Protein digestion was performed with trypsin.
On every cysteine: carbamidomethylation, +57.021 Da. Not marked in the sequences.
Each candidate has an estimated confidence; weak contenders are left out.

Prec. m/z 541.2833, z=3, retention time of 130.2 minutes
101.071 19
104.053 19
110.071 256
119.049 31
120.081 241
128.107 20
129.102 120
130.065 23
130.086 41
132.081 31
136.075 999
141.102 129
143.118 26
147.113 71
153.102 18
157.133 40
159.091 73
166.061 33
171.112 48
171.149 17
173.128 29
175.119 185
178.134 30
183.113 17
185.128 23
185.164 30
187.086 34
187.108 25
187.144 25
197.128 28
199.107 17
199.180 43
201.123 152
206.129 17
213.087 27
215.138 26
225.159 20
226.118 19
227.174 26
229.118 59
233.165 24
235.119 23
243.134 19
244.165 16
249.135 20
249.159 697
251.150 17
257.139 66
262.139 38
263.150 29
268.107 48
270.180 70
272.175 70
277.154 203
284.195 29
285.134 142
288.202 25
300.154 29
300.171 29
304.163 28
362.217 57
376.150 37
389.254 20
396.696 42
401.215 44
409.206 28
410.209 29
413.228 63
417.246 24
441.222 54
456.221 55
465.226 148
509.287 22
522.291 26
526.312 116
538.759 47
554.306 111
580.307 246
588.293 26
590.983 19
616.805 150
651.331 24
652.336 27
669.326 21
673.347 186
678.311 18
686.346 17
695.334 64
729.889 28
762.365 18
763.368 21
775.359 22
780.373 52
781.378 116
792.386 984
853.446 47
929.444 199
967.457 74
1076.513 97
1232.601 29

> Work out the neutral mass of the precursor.
It is 1620.828 Da, since (m/z − 1.00728) × 3 gives that value.

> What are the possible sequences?
YLLGVFHPDYIER
Confidence: confident
Competing matches: nothing close

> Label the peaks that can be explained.
110.07 (imm(H)), 120.08 (imm(F)), 136.08 (imm(Y)), 143.12 (internal-LG-CO), 171.11 (internal-LG), 175.12 (y_1), 199.18 (internal-LL-CO), 213.09 (internal-PD), 215.14 (internal-IE-CO), 227.17 (internal-LL), 235.12 (internal-HP), 243.13 (internal-IE), 249.16 (a_2), 257.14 (internal-FH-CO), 270.18 (internal-LGV), 277.15 (b_2), 284.20 (internal-LLG), 285.13 (internal-FH), 304.16 (y_2), 376.15 (internal-PDY), 396.70 (y_6 2+), 417.25 (y_3), 441.22 (internal-GVFH), 456.22 (y_7-H2O 2+), 465.23 (y_7 2+), 538.76 (y_8 2+), 580.31 (y_4), 588.29 (y_9 2+), 616.81 (y_10 2+), 673.35 (y_11 2+), 678.31 (y_5-NH3), 695.33 (y_5), 729.89 (y_12 2+), 775.36 (y_6-NH3), 792.39 (y_6), 929.44 (y_7), 1076.51 (y_8), 1232.60 (y_10)

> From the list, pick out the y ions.
y1, y2, y3, y4, y5, y6, y7, y8, y9, y10, y11 and y12.

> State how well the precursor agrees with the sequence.
With a calculated m/z of 541.2840, the error comes to -1.2 ppm.

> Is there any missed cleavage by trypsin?
There are none.